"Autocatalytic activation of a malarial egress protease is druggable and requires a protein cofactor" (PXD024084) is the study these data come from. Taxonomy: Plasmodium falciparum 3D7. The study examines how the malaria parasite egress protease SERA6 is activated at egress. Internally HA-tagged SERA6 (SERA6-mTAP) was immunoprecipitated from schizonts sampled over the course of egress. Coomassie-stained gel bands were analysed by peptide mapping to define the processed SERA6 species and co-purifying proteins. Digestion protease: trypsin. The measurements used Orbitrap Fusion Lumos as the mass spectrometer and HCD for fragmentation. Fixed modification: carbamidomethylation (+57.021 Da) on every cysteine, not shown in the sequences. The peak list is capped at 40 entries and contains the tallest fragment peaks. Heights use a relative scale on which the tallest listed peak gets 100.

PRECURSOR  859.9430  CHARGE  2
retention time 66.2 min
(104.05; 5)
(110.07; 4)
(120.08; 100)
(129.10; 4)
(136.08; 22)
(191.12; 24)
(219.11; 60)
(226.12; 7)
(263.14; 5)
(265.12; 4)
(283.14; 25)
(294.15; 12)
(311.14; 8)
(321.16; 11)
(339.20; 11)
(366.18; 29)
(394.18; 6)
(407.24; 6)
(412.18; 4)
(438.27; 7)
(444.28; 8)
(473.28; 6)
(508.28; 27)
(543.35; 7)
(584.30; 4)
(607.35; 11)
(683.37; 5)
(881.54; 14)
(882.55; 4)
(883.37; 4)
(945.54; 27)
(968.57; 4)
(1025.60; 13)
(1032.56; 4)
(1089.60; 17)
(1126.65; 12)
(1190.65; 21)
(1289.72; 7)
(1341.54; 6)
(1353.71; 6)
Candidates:
1. FAFYTGSPQIVTLM[+15.9949]K (prob. 0.99)
Chemical formula: C81H123N17O22S; Calculated mass: 1717.8749 Da; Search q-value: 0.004; Protein: Ring-infected erythrocyte surface antigen (PF3D7_1149200, Q8IHN1); Protein's organism: Plasmodium falciparum; Neutral mass: 1717.871 Da; Order not shown by the fragments: F1-A2, G6-S7, P8-I10, M14-K15
Fragment assignments:
(104.05; 5) = immonium M
(110.07; 4) = n/a
(120.08; 100) = immonium F
(129.10; 4) = y1-H2O
(136.08; 22) = immonium Y
(191.12; 24) = a2
(219.11; 60) = b2
(226.12; 7) = int(PQ)
(263.14; 5) = n/a
(265.12; 4) = int(YT)
(283.14; 25) = int(FY-CO)
(294.15; 12) = y2
(311.14; 8) = int(FY)
(321.16; 11) = n/a
(339.20; 11) = int(PQI)
(366.18; 29) = b3
(394.18; 6) = int(FYT-H2O)
(407.24; 6) = y3
(412.18; 4) = int(FYT)
(438.27; 7) = int(PQIV)
(444.28; 8) = y4-CH4SO
(473.28; 6) = y8++
(508.28; 27) = y4
(543.35; 7) = y5-CH4SO
(584.30; 4) = n/a
(607.35; 11) = y5
(683.37; 5) = n/a
(881.54; 14) = n/a
(882.55; 4) = n/a
(883.37; 4) = n/a
(945.54; 27) = y8
(968.57; 4) = n/a
(1025.60; 13) = y10-CH4SO
(1032.56; 4) = n/a
(1089.60; 17) = y10
(1126.65; 12) = y11-CH4SO
(1190.65; 21) = y11
(1289.72; 7) = y12-CH4SO
(1341.54; 6) = n/a
(1353.71; 6) = y12